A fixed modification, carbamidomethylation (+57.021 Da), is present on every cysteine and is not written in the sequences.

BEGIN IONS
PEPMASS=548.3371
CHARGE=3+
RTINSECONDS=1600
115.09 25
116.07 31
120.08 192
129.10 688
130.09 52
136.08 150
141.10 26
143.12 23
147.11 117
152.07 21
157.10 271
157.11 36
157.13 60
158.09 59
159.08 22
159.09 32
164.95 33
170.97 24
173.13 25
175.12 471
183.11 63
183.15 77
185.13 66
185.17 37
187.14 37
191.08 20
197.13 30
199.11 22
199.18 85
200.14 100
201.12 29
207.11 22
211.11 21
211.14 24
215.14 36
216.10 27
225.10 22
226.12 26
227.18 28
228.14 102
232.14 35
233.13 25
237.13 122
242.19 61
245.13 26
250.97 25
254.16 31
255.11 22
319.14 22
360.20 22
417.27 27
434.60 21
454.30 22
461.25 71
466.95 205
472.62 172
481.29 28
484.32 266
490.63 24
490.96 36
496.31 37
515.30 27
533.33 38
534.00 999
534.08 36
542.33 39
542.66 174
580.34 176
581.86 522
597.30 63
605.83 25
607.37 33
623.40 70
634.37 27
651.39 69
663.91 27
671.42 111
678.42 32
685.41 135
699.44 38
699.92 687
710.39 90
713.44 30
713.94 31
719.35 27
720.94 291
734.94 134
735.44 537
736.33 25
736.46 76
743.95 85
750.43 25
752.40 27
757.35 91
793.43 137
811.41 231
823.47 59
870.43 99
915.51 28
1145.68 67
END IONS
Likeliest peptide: [+43.0058]-IAPRPASGPIRPIVR
Conf.: highly likely, 85%
Could also be: none found
Modified residues: carbamylation on the N-terminus | Elemental formula: C73H127N25O18 | Monoisotopic mass: 1641.9791 Da | Bond coverage: 9 of 14 | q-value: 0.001 | Source protein: Large ribosomal subunit protein eL13 (Rpl13, P47963) | Taxon: Mus musculus | Precursor neutral mass: 1641.989 Da | Residues whose order the peaks leave open: P3-R4, A6-S7, P9-R11, P12-I13
Ion assignments:
129.10 → a1
699.92 → y13-NH3(2+)
735.44 → y14-NH3(2+)
581.86 → y11(2+)
175.12 → y1
157.10 → b1
484.32 → y4
580.34 → b11(2+)
542.66 → p-NH3(3+)
472.62 → y13(3+)
793.43 → b8
685.41 → b13(2+)
734.94 → b14(2+)
228.14 → b2
200.14 → a2
743.95 → y14(2+)
183.15 → PI-CO internal
623.40 → y5-NH3
651.39 → y12-NH3(2+)
1145.68 → y11-NH3
158.09 → y1-NH3
542.33 → p-H2O(3+)
533.33 → y10(2+)
699.44 → y13-H2O(2+)
496.31 → y14(3+)
157.11 → y1-H2O
232.14 → b4-H2O(2+)
254.16 → PR internal
481.29 → b4
216.10 → ASG internal
417.27 → y7-NH3(2+)
211.14 → PI internal
360.20 → b7-NH3(2+)
159.08 → AS internal
454.30 → y8(2+)

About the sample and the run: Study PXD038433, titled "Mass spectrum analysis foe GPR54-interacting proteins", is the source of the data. The sample is from Mus musculus. Conditions of this sample: strain: RAW264.7; material: macrophage cell line whole-cell lysate; time: 20 minutes; extract: anti-Gpr54 immunoprecipitation, on-bead tryptic digest. Proteolysis: trypsin. Acquisition: HCD on Q Exactive.